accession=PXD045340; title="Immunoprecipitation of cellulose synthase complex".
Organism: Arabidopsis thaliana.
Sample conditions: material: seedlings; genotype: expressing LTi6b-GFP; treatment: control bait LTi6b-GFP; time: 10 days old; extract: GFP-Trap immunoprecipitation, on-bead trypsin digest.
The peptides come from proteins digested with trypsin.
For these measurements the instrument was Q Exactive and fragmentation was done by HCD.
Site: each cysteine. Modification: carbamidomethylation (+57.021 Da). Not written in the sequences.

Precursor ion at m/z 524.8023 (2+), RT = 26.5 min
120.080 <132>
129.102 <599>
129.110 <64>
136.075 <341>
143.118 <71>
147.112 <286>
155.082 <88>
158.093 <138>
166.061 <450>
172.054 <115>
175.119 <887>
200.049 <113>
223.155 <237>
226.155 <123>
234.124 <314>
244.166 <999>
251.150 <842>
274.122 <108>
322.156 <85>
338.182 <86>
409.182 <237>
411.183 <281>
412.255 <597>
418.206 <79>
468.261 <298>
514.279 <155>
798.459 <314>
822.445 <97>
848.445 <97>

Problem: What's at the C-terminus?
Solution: Lysine, written K.

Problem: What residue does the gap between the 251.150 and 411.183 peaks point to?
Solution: The step is 160.033; cysteine (C) with carbamidomethylation has residue mass 160.031 and matches it.

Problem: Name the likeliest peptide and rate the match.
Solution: LHCLIPAPK [confident, 99%]

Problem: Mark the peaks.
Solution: [(129.102, "y1-H2O"), (147.112, "y1"), (223.155, "a2"), (226.155, "y2-H2O"), (244.166, "y2"), (251.150, "b2"), (274.122, "int CL"), (411.183, "b3"), (412.255, "y4"), (468.261, "y8(2+)"), (798.459, "y7")]

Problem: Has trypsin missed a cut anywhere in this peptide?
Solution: No, none.